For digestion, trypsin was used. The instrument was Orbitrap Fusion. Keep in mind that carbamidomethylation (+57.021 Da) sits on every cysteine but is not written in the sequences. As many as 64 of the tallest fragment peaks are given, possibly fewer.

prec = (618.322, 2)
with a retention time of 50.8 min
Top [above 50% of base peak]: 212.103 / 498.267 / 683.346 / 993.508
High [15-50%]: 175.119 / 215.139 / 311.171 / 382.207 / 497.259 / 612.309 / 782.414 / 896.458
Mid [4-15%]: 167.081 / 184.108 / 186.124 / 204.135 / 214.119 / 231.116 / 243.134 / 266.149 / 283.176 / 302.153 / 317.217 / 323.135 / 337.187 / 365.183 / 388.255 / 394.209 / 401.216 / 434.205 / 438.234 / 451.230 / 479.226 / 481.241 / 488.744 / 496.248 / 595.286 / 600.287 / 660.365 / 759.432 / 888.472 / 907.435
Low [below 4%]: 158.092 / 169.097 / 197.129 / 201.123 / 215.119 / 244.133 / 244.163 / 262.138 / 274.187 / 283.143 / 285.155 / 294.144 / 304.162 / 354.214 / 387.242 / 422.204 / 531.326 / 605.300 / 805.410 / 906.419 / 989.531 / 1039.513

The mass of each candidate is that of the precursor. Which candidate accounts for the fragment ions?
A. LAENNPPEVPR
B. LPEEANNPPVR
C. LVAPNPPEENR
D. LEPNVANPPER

Candidate D. A count of matched b and y ions gives 1 for A, 3 for B, 1 for C and 11 for D.

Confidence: very strong
Peak identities:
498.267  y4
212.103  int. PN
683.346  y6
993.508  y9
612.309  y5
782.414  y7
497.259  y9++
311.171  int. PNV
215.139  a2
896.458  y8
175.119  y1
382.207  int. PNVA
243.134  b2
481.241  y4-NH3
184.108  int. PN-CO
496.248  int. PNVAN
186.124  int. NV-CO
401.216  y3
595.286  y5-NH3
488.744  y9-NH3++
214.119  int. NV
158.092  y1-NH3
304.162  y2
285.155  int. NVA